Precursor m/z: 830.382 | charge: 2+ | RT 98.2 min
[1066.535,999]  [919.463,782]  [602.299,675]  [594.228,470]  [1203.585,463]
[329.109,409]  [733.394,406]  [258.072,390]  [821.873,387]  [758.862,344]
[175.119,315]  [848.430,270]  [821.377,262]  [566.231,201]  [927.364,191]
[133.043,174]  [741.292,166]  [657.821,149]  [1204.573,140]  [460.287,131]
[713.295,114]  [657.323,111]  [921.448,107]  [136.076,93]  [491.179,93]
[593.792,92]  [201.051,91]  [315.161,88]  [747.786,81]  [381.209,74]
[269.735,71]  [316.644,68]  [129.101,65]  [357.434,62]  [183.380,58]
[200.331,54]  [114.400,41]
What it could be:
  (fo)-DGGAQHFADC(cam)ITAIR (prob. 90%)
PTMs: formylation on the N-terminus and carbamidomethylation on C10 | Monoisotopic mass: 1658.7471 Da | Matched intensity: 87% | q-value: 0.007 | Precursor neutral mass: 1658.749 Da | Residues the ladder does not order: C10-I11, T12-I14
Identified fragments:
| m/z | ion |
|---|---|
| 133.043 | imm. C(cam) |
| 175.119 | y1 |
| 201.051 | b2 |
| 258.072 | b3 |
| 329.109 | b4 |
| 460.287 | y4 |
| 566.231 | a6 |
| 593.792 | y10-NH3++ |
| 594.228 | b6 |
| 602.299 | y10++ |
| 657.323 | y11-H2O++ |
| 657.821 | y11-NH3++ |
| 713.295 | a7 |
| 733.394 | y6 |
| 741.292 | b7 |
| 758.862 | y14++ |
| 821.377 | parent-H2O++ |
| 821.873 | parent-NH3++ |
| 848.430 | y7 |
| 919.463 | y8 |
| 927.364 | b9 |
| 1066.535 | y9 |
| 1203.585 | y10 |

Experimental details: Sample details: organism: Homo sapiens; material: cell line lysate, R-catcher-enriched proteins; treatment: R-catcher pull-down (N-terminal arginylation binder); extract: whole-protein tryptic digest, high-pH RPLC fractionated; fraction: high-pH fraction 02. Digestion protease: trypsin. Peptides were fragmented with HCD and the spectra were recorded on Q Exactive.